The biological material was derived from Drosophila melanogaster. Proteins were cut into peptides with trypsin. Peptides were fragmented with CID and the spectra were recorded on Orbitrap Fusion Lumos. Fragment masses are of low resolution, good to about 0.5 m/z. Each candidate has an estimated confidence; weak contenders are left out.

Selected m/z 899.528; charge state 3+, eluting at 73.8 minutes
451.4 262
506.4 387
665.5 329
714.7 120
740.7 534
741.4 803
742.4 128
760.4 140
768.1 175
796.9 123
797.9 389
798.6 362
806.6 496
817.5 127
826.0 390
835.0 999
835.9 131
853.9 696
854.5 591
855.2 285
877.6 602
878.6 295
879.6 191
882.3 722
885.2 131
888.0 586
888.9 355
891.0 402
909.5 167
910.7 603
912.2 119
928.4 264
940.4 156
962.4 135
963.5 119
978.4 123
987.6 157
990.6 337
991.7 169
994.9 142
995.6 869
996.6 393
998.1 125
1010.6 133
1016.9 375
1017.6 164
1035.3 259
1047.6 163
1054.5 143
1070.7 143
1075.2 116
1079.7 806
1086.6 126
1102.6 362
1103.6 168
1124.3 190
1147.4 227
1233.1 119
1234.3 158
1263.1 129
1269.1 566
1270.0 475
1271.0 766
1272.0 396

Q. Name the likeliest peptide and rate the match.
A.
- [+304.2071]-VAENVGIDK[+304.2071]GDIPDLTK[+304.2071] (confidence 99%)

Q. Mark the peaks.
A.
m/z 451.4: y1
m/z 665.5: y3
m/z 741.4: y15^3+
m/z 768.1: b9^2+
m/z 796.9: b10^2+
m/z 797.9: y9^2+
m/z 817.5: b5
m/z 853.9: b11^2+
m/z 877.6: y5
m/z 878.6: y5 isotope
m/z 910.7: b12^2+
m/z 912.2: y11^2+
m/z 940.4: y12^2+
m/z 987.6: b7
m/z 990.6: y6
m/z 991.7: y6 isotope
m/z 1016.9: b14^2+
m/z 1047.6: y14^2+
m/z 1102.6: b8
m/z 1103.6: b8 isotope
m/z 1147.4: y16^2+